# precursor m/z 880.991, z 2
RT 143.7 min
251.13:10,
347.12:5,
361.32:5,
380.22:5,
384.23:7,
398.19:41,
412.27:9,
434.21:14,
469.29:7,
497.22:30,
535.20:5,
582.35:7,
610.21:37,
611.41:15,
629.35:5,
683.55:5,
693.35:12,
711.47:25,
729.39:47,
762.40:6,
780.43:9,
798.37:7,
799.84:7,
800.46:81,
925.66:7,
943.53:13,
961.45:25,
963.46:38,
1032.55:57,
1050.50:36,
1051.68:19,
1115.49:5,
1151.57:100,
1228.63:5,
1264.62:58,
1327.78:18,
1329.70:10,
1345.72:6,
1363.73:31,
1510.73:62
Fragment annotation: 347.12 y3, 434.21 y4, 729.39 y7, 800.46 y8, 963.46 y9, 1050.50 y10, 1151.57 y11, 1264.62 y12, 1363.73 y13, 1510.73 y14, 251.13 b2, 398.19 b3, 497.22 b4, 610.21 b5, 711.47 b6, 798.37 b7, 961.45 b8, 1032.55 b9, 1228.63 b11, 1327.78 b12, 1345.72 y13-H2O, 380.22 b3-H2O, 693.35 b6-H2O, 780.43 b7-H2O, 943.53 b8-H2O, 469.29 a4, 582.35 a5, 683.55 a6, 1051.68 y10 13C
Call: IHFVLTSYAPVVSAEK (prob. 99%)
Chemical formula: C83H129N19O23 | Intensity explained: 91% | Bonds covered: 11 of 15 | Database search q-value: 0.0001 | Precursor neutral mass: 1759.967 Da

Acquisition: The sample was obtained from Leishmania donovani. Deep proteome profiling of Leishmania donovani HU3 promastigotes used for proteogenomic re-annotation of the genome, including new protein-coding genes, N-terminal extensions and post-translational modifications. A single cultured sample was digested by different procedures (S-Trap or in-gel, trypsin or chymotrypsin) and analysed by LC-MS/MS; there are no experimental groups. Sample conditions: strain: HU3; material: promastigote cells; time: mid-logarithmic growth phase; medium: RPMI with 10% fetal bovine serum and hemin. The proteins had been digested by trypsin. The spectra were recorded on LTQ Orbitrap Velos. Fragment masses are of low resolution, good to about 0.5 m/z.